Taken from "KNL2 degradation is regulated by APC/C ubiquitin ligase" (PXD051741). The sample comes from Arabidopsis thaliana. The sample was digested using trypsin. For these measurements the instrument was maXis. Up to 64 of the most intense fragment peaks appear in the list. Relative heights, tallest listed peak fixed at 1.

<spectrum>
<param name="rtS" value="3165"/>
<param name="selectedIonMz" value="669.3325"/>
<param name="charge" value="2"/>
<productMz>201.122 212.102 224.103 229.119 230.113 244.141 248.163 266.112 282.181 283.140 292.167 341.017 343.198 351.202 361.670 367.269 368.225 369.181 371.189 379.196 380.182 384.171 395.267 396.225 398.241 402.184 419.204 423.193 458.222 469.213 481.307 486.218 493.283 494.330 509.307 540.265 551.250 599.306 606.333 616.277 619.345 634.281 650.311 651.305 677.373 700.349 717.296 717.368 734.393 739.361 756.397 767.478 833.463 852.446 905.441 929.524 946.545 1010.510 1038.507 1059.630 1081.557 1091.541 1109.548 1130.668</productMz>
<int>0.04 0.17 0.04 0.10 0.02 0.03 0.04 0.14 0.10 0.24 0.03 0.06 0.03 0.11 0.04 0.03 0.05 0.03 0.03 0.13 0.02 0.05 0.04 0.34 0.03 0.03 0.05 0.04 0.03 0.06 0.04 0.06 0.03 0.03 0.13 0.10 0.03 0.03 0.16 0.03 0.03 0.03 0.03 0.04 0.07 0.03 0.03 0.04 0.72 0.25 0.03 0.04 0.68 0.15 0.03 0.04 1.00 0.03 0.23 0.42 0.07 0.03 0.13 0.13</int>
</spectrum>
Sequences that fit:
1) N[Deamidated]LAGEIAQEYTK 95%
Modified residues: deamidation on N1; Theoretical neutral mass: 1336.6511 Da; Precursor error: -0.5 ppm; Intensity explained: 18%; Cleavages seen: 6 of 11; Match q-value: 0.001; From protein: 26S proteasome non-ATPase regulatory subunit 2 homolog A (RPN1A, Q9SIV2); Location: 157-168
Matched peaks:
201.12 → a(2)
229.12 → b(2)
248.16 → y(2)
361.67 → y(6)-NH3^2
458.22 → a(5)
486.22 → b(5)
540.27 → y(4)
599.31 → b(6)
650.31 → y(5)-H2O
651.31 → y(5)-NH3
739.36 → y(6)
852.45 → y(7)
1038.51 → y(9)
1091.54 → y(10)-H2O
1109.55 → y(10)